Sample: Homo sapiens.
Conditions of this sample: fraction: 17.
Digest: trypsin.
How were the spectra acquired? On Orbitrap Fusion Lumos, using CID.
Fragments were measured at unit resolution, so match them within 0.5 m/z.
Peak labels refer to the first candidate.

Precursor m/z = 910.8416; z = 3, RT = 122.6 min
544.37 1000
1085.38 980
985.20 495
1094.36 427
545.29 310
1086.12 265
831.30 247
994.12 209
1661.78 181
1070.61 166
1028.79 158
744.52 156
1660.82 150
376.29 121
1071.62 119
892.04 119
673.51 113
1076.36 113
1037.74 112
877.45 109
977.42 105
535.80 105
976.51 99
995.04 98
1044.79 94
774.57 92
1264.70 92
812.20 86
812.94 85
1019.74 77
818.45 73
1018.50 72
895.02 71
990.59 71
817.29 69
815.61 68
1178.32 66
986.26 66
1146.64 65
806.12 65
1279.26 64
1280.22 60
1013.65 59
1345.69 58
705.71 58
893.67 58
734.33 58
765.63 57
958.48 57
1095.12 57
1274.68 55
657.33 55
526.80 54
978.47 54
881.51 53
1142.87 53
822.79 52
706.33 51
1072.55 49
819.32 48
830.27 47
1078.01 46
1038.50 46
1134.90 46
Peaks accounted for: {"y1 +K(tmt)": 376.29, "y3 +PA": 544.37, "y4 +L": 657.33, "y5 +S": 744.52, "y6 +A": 815.61, "y9 +PAS": 1070.61, "y9²⁺": 535.80, "y19²⁺": 1013.65, "b6": 818.45, "b8 +SA": 976.51, "b10 +GL": 1146.64, "b11 +Q": 1274.68, "b12 +A": 1345.69, "b12²⁺": 673.51, "b14²⁺ +SD": 774.57, "b15 +L": 1660.82, "b15²⁺": 831.30, "b19²⁺": 994.12, "b20²⁺ +S": 1037.74, "b21²⁺ +L": 1094.36, "b19-H2O²⁺": 985.20, "b20-H2O²⁺": 1028.79, "b21-H2O²⁺": 1085.38, "a7": 877.45, "y3 isotope": 545.29, "b6 isotope": 819.32, "y9 isotope": 1071.62, "b15 isotope": 1661.78}
Peptide candidates:
#1 (tmt)-FGDVGLSAGLQASDLPASASLPAK(tmt) | almost certain
PTMs: a TMT 6/10/11-plex tag on the N-terminus and a TMT 6/10/11-plex tag on K24
Formula: C116[13C]8H202N28[15N]2O38
Theoretical neutral mass: 2729.5005 Da
Mass error: +0.9 ppm
Share of listed intensity explained: 69%
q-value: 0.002
Organism: Homo sapiens
Measured neutral mass: 2729.503 Da